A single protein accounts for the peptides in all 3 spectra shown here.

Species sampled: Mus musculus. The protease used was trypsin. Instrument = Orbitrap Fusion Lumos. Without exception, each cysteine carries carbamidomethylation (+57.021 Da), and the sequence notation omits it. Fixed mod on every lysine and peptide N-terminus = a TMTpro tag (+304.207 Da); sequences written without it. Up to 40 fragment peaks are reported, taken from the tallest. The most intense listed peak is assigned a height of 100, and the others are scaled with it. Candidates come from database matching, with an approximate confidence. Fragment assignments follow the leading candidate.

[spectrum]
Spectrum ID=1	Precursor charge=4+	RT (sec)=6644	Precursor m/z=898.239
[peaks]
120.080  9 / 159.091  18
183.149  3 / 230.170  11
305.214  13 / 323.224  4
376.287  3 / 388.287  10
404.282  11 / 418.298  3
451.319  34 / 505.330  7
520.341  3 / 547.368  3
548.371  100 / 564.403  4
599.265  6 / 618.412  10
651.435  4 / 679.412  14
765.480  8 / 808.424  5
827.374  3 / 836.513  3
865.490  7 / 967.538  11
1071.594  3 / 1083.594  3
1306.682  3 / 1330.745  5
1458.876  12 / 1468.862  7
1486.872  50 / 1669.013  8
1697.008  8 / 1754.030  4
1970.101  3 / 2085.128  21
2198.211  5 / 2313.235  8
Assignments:
451.319,y1 +K
548.371,y2 +P
679.412,y3 +M
865.490,y4 +W
404.282,b1 +V
505.330,b2 +T
618.412,b3 +L
765.480,b4 +F
967.538,b6 +SD
1486.872,b8 +SK
1697.008,b10 +PL
1754.030,b11 +G
1970.101,b13 +SE
2085.128,b14 +D
2198.211,b15 +I
2313.235,b16 +D
1306.682,b19(2+) +NQG
1468.862,b8-H2O
376.287,a1
1458.876,a8
1669.013,a10
520.341,int SK
599.265,int PLGSED
120.080,Imm-F
159.091,Imm-W
305.214,cleaved tag
Leading candidate: VTLFSDSKPLGSEDIDNQGLWMPK (confidence 0.99)

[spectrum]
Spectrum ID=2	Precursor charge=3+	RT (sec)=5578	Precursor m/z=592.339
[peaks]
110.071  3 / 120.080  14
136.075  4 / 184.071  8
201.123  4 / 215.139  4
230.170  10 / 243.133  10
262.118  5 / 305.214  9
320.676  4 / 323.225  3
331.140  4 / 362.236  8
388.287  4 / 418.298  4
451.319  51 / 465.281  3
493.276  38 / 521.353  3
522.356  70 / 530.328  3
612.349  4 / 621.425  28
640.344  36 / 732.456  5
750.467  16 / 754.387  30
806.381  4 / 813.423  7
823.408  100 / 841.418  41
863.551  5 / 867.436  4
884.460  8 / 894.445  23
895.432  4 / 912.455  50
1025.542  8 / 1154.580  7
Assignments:
451.319,y1 +K
522.356,y2 +A
621.425,y3 +V
750.467,y4 +E
863.551,y5 +L
362.236,b1 +G
493.276,b2 +M
640.344,b3 +F
754.387,b4 +N
841.418,b5 +S
912.455,b6 +A
1025.542,b7 +L
1154.580,b8 +E
732.456,y4-H2O
823.408,b5-H2O
894.445,b6-H2O
895.432,b6-NH3
465.281,a2
612.349,a3
813.423,a5
884.460,a6
215.139,int LE-CO
243.133,int LE
262.118,int FN
120.080,Imm-F
305.214,cleaved tag
Leading candidate: GMFNSALEVAK (confidence 0.99)

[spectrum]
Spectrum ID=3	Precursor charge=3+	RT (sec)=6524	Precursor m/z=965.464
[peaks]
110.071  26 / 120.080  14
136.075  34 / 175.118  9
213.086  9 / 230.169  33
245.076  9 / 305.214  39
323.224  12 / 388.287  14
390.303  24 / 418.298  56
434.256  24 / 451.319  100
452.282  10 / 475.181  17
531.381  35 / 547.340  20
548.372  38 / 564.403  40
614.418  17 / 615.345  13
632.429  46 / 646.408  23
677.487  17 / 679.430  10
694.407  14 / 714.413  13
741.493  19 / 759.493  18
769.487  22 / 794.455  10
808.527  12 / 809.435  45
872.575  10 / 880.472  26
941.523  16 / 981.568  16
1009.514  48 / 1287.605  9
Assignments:
451.319,y1 +K
564.403,y2 +L
679.430,y3 +D
794.455,y4 +D
941.523,y5 +F
434.256,b1 +E
547.340,b2 +L
694.407,b3 +F
809.435,b4 +D
880.472,b5 +A
1009.514,b6 +E
1287.605,b8 +YD
245.076,int DE
120.080,Imm-F
136.075,Imm-Y
305.214,cleaved tag
Leading candidate: ELFDAEYDEGESTYFDDLK (confidence 0.99)

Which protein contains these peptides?
MKIAA0187 protein (Bms1, Q6ZQH0).

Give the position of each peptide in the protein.
VTLFSDSKPLGSEDIDNQGLWMPK (397-420), ELFDAEYDEGESTYFDDLK (841-859), GMFNSALEVAK (1052-1062).

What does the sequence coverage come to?
54 of 1287 residues, which is 4%.